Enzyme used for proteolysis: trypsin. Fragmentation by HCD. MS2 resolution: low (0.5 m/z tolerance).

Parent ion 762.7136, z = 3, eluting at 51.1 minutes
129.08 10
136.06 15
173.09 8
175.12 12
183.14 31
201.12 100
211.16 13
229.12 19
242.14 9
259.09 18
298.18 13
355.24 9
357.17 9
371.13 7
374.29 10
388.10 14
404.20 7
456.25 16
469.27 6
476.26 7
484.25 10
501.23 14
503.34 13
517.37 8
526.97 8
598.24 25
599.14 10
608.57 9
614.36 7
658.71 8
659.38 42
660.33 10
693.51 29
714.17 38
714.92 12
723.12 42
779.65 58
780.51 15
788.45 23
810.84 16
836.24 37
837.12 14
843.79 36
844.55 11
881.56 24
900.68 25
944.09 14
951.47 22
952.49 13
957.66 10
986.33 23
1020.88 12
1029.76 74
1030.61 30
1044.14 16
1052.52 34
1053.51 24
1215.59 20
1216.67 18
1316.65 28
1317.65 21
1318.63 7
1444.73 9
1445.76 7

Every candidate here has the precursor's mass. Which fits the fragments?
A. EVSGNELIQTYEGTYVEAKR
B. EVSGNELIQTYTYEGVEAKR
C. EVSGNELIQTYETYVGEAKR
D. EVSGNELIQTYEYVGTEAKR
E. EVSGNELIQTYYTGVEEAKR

EVSGNELIQTYTYEGVEAKR (B). b and y ions that find a matching peak: 18 for A, 22 for B, 19 for C, 18 for D and 19 for E.

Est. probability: 0.99
Fragment annotation:
136.06  immonium Y
175.12  y1
201.12  a2
211.16  b2-H2O
229.12  b2
298.18  b3-H2O
355.24  b4-H2O
374.29  y3
469.27  b5-H2O
503.34  y4
526.97  y9++
598.24  b6-H2O
599.14  b6-H2O isotope
608.57  y10++
658.71  y11++
659.38  y6
660.33  y6 isotope
723.12  y12++
779.65  y13++
788.45  y7
836.24  y14++
900.68  y15++
951.47  y8
957.66  y16++
986.33  y17++
1029.76  y18++
1052.52  y9
1053.51  y9 isotope
1215.59  y10
1216.67  y10 isotope
1316.65  y11
1444.73  y12
1445.76  y12 isotope